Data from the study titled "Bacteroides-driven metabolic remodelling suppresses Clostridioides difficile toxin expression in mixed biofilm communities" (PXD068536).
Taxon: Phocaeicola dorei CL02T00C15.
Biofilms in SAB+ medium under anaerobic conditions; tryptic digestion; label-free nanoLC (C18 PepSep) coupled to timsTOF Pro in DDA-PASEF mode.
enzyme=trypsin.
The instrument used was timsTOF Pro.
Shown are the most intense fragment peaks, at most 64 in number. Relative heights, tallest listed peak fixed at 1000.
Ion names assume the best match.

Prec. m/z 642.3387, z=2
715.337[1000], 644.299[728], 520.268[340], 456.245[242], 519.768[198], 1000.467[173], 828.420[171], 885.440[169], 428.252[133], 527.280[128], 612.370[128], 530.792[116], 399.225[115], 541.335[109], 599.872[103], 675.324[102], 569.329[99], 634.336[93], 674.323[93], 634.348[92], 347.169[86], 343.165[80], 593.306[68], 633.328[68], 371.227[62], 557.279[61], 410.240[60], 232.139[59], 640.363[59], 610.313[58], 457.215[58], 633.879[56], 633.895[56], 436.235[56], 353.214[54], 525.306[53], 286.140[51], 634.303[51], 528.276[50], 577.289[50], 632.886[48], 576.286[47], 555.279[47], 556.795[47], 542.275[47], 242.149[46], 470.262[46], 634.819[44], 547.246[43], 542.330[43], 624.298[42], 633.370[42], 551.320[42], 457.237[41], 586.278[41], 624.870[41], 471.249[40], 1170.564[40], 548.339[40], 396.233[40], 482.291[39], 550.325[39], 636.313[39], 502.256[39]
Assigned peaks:
- 232.139: y2
- 347.169: y3
- 547.246: y5
- 644.299: y6
- 715.337: y7
- 828.420: y8
- 885.440: y9
- 1000.467: y10
- 557.279: y11++
- 1170.564: y12
- 399.225: b4
- 456.245: b5
- 569.329: b6
- 640.363: b7
- 551.320: b6-H2O
- 371.227: a4
- 428.252: a5
- 541.335: a6
- 612.370: a7
- 633.328: parent-H2O++
- 242.149: int GIA
- 286.140: int GLD
Peptide call: LGLDGIAPAEN(+0.98)GR
ID confidence: 98%
Modifications: deamidation on N11
Formula: C54H90N16O20
Matched intensity: 56%
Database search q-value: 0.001
Precursor neutral mass: 1282.663 Da
Order not shown by the fragments: A9-E10, G12-R13